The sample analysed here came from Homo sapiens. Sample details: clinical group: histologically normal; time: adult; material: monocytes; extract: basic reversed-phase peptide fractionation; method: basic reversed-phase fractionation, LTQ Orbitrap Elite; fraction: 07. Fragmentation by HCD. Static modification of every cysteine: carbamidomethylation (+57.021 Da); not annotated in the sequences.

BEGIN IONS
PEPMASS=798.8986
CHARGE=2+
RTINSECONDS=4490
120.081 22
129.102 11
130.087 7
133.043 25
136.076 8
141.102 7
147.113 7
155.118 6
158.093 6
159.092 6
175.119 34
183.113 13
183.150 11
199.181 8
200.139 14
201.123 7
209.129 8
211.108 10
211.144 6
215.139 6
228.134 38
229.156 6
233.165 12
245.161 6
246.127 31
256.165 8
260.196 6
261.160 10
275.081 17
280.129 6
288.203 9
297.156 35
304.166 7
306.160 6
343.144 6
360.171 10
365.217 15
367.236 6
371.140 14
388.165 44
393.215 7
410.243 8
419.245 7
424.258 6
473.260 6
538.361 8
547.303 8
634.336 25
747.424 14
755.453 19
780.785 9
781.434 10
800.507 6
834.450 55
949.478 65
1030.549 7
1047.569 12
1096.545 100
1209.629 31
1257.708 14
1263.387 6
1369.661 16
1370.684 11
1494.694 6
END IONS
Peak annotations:
ion	m/z
y1	175.119
y2	288.203
y3	419.245
y4	547.303
y5	634.336
y6	747.424
y7	834.450
y8	949.478
y9	1096.545
y10	1209.629
y11	1369.661
b2	228.134
b3	388.165
y1-17	158.093
b2-17	211.108
b3-17	371.140
a2	200.139
a3	360.171
internal SL-18	183.113
internal SL	201.123
internal LF-28	233.165
internal LF	261.160
internal NC	275.081
F immonium	120.081
C(cam) immonium	133.043
Best match: LNCLFDSLSQMLR
Posterior probability: 0.99
Alternative assignments: nothing close
Mods: only the fixed ones
Backbone bonds with an ion: 11 of 12
Protein: Coatomer subunit zeta-1 (COPZ1, P61923)
Protein positions: 94-106
Protein's organism: Homo sapiens
Order not shown by the fragments: L1-N2